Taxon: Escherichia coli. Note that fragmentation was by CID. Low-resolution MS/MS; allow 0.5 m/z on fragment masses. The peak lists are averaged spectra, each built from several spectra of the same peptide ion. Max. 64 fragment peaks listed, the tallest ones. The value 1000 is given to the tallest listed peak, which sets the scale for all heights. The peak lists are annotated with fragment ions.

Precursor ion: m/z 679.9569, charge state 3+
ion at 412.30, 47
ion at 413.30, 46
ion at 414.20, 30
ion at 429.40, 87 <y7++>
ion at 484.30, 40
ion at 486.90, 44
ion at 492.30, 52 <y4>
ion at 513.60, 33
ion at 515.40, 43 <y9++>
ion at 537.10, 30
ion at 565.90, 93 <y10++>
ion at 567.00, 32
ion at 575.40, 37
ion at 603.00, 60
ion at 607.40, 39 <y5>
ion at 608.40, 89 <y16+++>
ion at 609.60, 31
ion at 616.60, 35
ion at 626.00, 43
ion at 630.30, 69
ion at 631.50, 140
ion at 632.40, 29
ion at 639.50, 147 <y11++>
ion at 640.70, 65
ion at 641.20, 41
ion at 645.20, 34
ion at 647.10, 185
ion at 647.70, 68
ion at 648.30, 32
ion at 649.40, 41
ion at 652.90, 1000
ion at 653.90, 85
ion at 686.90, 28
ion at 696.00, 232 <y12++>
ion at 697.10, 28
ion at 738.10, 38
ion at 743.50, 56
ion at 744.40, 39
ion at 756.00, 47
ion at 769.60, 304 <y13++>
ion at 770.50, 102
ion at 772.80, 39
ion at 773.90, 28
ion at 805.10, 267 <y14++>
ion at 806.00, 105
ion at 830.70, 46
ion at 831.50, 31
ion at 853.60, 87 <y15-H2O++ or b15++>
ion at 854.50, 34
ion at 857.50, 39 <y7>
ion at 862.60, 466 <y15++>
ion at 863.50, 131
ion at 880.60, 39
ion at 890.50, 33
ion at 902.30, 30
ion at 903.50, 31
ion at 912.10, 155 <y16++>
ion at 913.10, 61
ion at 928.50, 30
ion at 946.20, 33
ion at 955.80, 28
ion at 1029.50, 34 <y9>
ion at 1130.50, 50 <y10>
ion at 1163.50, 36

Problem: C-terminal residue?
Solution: Lysine [K].

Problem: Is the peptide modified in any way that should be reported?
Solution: Yes, as follows: oxidation on M6, oxidation on M8 and carbamidomethylation on C15.

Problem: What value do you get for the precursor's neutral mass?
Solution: From (m/z − 1.00728) × 3 we get 2036.849 Da.

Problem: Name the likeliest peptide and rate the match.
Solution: QSVDAM[Oxidation]LM[Oxidation]TGDSYDC[Carbamidomethyl]GKK
Match confidence: confident

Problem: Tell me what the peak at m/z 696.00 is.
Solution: It is y12++ at m/z 696.00: the last 12 residues (LMTGDSYDCGKK), charge 2+.

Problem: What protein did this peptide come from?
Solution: UTP--glucose-1-phosphate uridylyltransferase (galF, P0AAB6), residues 249 to 266.

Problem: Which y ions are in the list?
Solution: y4, y5, y7, y9, y10, y11, y12, y13, y14, y15 and y16.